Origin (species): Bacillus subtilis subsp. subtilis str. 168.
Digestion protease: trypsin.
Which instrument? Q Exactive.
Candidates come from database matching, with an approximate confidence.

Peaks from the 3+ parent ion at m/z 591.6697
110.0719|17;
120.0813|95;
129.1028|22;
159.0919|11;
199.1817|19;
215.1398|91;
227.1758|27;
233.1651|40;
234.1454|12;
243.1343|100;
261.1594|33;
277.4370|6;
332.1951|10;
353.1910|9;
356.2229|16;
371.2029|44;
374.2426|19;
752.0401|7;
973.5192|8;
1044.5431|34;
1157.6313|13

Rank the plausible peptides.
1) LELLFLANDFLIHSK, probability 0.99

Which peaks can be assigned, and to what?
234.1454: y2, 371.2029: y3, 973.5192: y8, 1044.5431: y9, 1157.6313: y10, 243.1343: b2, 356.2229: b3, 129.1028: y1-H2O, 353.1910: y3-H2O, 215.1398: a2, 199.1817: internal LL-CO, 227.1758: internal LL, 233.1651: internal LF-CO, 261.1594: internal LF, 332.1951: internal FLA, 374.2426: internal LLF, 110.0719: H immonium, 120.0813: F immonium

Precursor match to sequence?
The calculated m/z equals 591.6697; accordingly, the error equals 0.0 ppm.

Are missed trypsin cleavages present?
Missed cleavages: none.